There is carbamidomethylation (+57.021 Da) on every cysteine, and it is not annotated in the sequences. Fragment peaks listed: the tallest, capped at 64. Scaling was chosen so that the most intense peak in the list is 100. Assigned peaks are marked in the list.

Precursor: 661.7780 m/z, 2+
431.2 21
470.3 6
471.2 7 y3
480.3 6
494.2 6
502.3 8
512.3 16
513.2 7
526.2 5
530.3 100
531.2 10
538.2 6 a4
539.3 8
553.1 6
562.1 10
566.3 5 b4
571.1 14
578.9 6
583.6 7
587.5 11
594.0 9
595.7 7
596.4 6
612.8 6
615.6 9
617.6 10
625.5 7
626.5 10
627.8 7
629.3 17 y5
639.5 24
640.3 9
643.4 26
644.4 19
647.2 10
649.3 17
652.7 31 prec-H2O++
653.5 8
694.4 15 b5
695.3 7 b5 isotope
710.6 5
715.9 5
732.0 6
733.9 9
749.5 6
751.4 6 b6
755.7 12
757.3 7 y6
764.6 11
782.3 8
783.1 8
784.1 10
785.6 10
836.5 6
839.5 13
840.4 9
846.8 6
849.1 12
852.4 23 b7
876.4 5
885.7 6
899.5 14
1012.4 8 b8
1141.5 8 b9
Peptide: RFDFQGTCEY
ID confidence: 99%
PTMs: only the fixed ones
Formula: C58H79N15O19S
Error: +1.3 ppm
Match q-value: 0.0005
Source protein: IgGFc-binding protein (FCGBP, Q9Y6R7)
Specificity: one end was not made by the enzyme

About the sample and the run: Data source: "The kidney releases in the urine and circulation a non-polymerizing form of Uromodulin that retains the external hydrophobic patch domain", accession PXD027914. organism=Homo sapiens. Conditions of this sample: method: Orbitrap Fusion Lumos, chymotrypsin digest, CID. Cleaved with chymotrypsin. Fragmentation used: CID. Fragment masses are of low resolution, good to about 0.5 m/z.